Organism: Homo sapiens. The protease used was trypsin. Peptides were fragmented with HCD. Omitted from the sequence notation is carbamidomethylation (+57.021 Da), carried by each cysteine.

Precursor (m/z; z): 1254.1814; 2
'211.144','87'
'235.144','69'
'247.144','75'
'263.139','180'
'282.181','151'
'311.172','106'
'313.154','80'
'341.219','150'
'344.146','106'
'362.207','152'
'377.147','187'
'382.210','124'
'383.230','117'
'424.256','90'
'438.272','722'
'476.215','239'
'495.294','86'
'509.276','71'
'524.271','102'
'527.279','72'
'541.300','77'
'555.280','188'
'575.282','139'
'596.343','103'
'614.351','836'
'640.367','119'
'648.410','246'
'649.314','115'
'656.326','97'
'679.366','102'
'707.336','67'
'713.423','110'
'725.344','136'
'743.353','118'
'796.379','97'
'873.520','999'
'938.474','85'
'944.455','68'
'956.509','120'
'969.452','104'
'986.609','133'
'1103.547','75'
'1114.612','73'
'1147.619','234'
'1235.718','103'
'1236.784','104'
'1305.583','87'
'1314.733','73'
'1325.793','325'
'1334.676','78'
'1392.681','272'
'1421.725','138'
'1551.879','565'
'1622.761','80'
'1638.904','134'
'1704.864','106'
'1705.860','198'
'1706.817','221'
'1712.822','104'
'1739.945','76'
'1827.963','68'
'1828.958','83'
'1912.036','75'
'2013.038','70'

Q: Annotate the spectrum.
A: 211.14: IP internal, 282.18: PLA internal, 311.17: b3, 341.22: y3, 383.23: PLAT internal, 424.26: b4, 438.27: y4, 495.29: b5, 555.28: PLATGD internal, 596.34: b6, 648.41: y6, 679.37: PEPELL internal, 873.52: y9, 956.51: y19++, 986.61: y10, 1147.62: y23++, 1325.79: y13, 1551.88: y15, 1638.90: y16, 1739.95: y17

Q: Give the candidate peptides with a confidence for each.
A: (carb)-GIPLATGDTSPEPELLPGAPLPPPK
Conf.: 0.99

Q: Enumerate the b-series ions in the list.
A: b3, b4, b5 and b6.